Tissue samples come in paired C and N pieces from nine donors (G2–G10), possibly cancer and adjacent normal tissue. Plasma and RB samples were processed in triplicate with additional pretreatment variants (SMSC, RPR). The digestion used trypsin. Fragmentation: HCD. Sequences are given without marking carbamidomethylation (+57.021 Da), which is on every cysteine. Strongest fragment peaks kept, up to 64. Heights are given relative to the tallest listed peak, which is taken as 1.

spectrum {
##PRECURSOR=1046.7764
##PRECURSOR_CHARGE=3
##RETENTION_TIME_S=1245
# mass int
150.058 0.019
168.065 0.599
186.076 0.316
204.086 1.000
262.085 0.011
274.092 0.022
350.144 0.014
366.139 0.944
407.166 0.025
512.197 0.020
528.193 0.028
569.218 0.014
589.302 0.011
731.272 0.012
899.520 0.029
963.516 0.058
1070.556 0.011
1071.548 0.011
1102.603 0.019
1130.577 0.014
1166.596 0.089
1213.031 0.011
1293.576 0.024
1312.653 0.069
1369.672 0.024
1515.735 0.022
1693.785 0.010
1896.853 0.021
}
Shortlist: {"N[+2174.7983]M[+15.9949]TLLVEK": "90%"}
Chemical formula: C125H212N16O73S | Calculated monoisotopic mass: 3137.3089 Da | Error: -0.5 ppm | Intensity explained: 93% | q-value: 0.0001 | Order not shown by the fragments: N1-M2, T3-L5, V6-K8
Assignments:
- 168.065: ox HexNAc-2H2O
- 186.076: ox HexNAc-H2O
- 204.086: ox HexNAc
- 262.085: b2+
- 366.139: ox HexHexNAc
- 512.197: ox HexHexNAcFuc
- 528.193: ox Hex2HexNAc
- 589.302: b5+
- 963.516: Y0+
- 1166.596: Y1+
- 1312.653: Y1+Fuc+
- 1369.672: Y2+
- 1515.735: Y2+Fuc+
- 1693.785: Y4+